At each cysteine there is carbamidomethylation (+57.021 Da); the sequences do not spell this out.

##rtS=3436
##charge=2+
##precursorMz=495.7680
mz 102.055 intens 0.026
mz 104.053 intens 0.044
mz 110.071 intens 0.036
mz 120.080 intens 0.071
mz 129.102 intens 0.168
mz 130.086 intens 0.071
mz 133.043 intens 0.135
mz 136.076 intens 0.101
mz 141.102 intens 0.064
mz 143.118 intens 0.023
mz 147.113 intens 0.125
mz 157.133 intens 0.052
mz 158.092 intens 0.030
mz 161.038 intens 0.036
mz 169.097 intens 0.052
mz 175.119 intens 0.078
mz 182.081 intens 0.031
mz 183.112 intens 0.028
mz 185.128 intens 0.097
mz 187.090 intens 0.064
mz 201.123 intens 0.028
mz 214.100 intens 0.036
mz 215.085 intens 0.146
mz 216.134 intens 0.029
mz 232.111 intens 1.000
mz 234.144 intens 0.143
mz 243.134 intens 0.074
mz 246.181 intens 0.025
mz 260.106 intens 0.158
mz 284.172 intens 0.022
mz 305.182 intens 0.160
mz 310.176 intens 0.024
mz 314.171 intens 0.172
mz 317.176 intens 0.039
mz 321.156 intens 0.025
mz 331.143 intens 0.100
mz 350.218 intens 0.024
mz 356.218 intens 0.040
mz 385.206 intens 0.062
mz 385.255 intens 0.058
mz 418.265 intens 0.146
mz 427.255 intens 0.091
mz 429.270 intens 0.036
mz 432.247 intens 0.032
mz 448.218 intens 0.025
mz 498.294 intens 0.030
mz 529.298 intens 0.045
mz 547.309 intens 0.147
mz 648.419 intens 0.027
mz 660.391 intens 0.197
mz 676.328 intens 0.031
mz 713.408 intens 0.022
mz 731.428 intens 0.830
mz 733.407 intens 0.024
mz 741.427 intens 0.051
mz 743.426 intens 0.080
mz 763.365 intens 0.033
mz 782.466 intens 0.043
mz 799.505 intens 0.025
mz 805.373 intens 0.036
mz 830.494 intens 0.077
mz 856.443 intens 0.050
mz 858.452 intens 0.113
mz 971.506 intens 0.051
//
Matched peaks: 102.055 is immonium E, 129.102 is y1-H2O, 130.086 is y1-NH3, 133.043 is a1, 147.113 is y1, 157.133 is AL-CO internal, 185.128 is AL internal, 201.123 is y4-NH3++, 216.134 is y2-H2O, 232.111 is a2, 234.144 is y2, 243.134 is LE internal, 260.106 is b2, 305.182 is y3, 314.171 is ALE internal, 331.143 is b3, 356.218 is LEL internal, 418.265 is y4, 427.255 is ALEL internal, 529.298 is y5-H2O, 547.309 is y5, 660.391 is y6, 731.428 is y7, 830.494 is y8
Candidate: CVALELASK, probability 0.99
Calculated mass: 989.5216 Da; Error: -0.1 ppm; Matched intensity: 69%; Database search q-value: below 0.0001; Protein match: Ketoreductase domain-containing protein (g.18729, A0A1B6GU46); Stretches of unproven order: none

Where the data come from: Recorded for this sample: organism: Cuerna striata; material: spermatostyles (pooled from several males); extract: SDS-PAGE gel slice, in-gel tryptic digest; fraction: gel slice 4. The peptides result from digestion with trypsin. Data were collected on Orbitrap Fusion Lumos.